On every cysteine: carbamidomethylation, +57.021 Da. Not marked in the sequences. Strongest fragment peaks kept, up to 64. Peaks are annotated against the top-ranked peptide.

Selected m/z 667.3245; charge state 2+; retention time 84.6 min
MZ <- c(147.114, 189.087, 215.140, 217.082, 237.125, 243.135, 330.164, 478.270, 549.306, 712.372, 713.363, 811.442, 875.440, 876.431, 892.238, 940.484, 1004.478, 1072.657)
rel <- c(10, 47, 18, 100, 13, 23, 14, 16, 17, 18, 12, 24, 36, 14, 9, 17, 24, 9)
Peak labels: 147.11 -> y1, 478.27 -> y4, 549.31 -> y5, 712.37 -> y6, 875.44 -> y7, 1004.48 -> y8, 217.08 -> b2, 330.16 -> b3, 940.48 -> y8-CH4SO, 189.09 -> a2, 215.14 -> int(EI-CO), 243.14 -> int(EI)
Proposed peptide: SEIEYYAM[Oxidation]LAK (secure)
Modified residues: oxidation on M8; Theoretical neutral mass: 1332.6272 Da; Share of listed intensity explained: 81%; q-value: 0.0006; Organism: Homo sapiens; Precursor neutral mass: 1332.634 Da; Stretches of unproven order: S1-E2, M8-A10

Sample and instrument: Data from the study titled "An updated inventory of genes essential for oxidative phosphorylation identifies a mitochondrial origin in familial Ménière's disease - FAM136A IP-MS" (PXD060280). The analysed material came from Homo sapiens. Proteolysis was carried out with trypsin. The instrument in this experiment was Orbitrap Exploris 480; ions were fragmented by HCD.